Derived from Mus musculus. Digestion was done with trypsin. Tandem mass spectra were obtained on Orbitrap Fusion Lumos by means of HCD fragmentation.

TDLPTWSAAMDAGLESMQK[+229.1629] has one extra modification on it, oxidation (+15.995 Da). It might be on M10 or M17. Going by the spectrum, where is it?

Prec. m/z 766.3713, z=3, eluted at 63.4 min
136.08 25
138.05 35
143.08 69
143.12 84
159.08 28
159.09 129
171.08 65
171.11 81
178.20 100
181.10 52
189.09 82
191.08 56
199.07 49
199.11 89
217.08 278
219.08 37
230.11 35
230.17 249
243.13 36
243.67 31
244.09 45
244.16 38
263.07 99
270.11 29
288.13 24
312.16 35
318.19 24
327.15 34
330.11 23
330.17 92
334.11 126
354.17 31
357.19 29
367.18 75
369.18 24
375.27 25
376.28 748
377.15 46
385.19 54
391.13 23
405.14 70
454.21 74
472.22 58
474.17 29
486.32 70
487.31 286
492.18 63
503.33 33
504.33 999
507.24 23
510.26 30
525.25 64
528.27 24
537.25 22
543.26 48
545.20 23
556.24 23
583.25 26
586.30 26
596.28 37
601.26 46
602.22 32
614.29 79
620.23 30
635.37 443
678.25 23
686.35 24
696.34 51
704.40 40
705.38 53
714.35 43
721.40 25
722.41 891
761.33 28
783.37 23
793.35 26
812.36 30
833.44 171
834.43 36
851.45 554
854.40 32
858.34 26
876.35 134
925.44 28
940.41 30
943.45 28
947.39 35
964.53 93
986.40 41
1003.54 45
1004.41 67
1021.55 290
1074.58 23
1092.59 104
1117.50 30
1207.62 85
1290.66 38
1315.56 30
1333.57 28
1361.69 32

Looking at y3 at 635.37, y4 at 722.41 and y5 at 851.45, the match is with M10, not with M17. Assigned site M10: TDLPTWSAAM[+15.9949]DAGLESMQK[+229.1629].

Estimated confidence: 0.99
Ions assigned:
internal AA 143.08
internal GL-CO 143.12
internal SA 159.08
immonium W 159.09
internal GL 171.11
internal PT-H2O 181.10
a2 189.09
internal AM[+15.9949]-CO 191.08
b2-H2O 199.07
internal PT 199.11
b2 217.08
internal AM[+15.9949] 219.08
internal SAA 230.11
tag ion 230.17
internal LE 243.13
internal DAG 244.09
y2-NH3++ 244.16
internal M[+15.9949]D 263.07
internal TW 288.13
b3-H2O 312.16
y3++ 318.19
b3 330.17
internal AM[+15.9949]D 334.11
internal PTW-H2O 367.18
y1 376.28
internal SAAM[+15.9949] 377.15
internal PTW 385.19
internal M[+15.9949]DAG 391.13
internal AAM[+15.9949]D 405.14
internal PTWS 472.22
y2-H2O 486.32
y2-NH3 487.31
y2 504.33
b5-H2O 510.26
b5 528.27
internal PTWSA 543.26
internal PTWSAA 614.29
y3 635.37
a6 686.35
b6-H2O 696.34
y4-H2O 704.40
y4-NH3 705.38
b6 714.35
y4 722.41
b7-H2O 783.37
y5-H2O 833.44
y5-NH3 834.43
y5 851.45
b8-H2O 854.40
b9-H2O 925.44
b9 943.45
y6 964.53
y7-H2O 1003.54
y7 1021.55
y8-H2O 1074.58
y8 1092.59
y9 1207.62
y10-CH4SO 1290.66
b13-H2O 1315.56
b13 1333.57
y11-CH4SO 1361.69